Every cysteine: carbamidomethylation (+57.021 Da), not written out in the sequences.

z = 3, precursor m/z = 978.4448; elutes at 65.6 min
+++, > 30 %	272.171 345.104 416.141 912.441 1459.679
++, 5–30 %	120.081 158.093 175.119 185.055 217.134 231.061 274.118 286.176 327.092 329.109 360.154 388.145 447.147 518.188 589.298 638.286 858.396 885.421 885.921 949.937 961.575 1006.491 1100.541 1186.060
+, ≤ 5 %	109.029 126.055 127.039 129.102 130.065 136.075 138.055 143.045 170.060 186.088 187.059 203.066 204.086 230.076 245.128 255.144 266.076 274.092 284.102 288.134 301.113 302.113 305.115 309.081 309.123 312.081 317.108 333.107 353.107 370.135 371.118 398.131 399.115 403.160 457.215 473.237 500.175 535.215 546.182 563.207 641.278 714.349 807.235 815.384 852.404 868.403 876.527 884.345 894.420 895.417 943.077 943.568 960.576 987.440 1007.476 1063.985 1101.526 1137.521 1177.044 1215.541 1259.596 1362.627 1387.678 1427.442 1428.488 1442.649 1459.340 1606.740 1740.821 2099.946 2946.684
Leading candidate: DDNAFPFDIEGSSAVGRQDPPETSEPR [99%]
Modifications: none
Formula: C124H185N35O48
Precursor error: +0.5 ppm
Intensity explained: 62%
Order not fixed by the main ion series: F7-D8, G11-D19, P21-E22, T23-E25
Identified fragments: y1 at 175.119; y2 at 272.171; y5 at 589.298; y7 at 815.384; y8 at 912.441; y17++ at 885.421; y18++ at 949.937; y19++ at 1006.491; y21++ at 1137.521; y22++ at 1186.060; y23++ at 1259.596; b2 at 231.061; b3 at 345.104; b4 at 416.141; b5 at 563.207; y1-NH3 at 158.093; y2-NH3 at 255.144; y8-H2O at 894.420; y8-NH3 at 895.417; y22-H2O++ at 1177.044; b3-H2O at 327.092; b4-H2O at 398.131; b4-NH3 at 399.115; b5-NH3 at 546.182; a2 at 203.066; a3 at 317.108; a4 at 388.145; a5 at 535.215; int(NA) at 186.088; int(FP-CO) at 217.134; int(DN) at 230.076; int(FP) at 245.128; int(DNA) at 301.113; int(PFD) at 360.154; int(GRQD) at 457.215; int(PFDI) at 473.237; int(PPETSE) at 641.278; imm. F at 120.081; y17++ M+1 at 885.921

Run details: The sample comes from Homo sapiens. The sample: strain: HUVEC (primary human umbilical vein endothelial cells); material: cell culture supernatant (secretome); treatment: interleukin-1 beta; method: shotgun LC-MS/MS, Q Exactive. Fragmentation was done with HCD.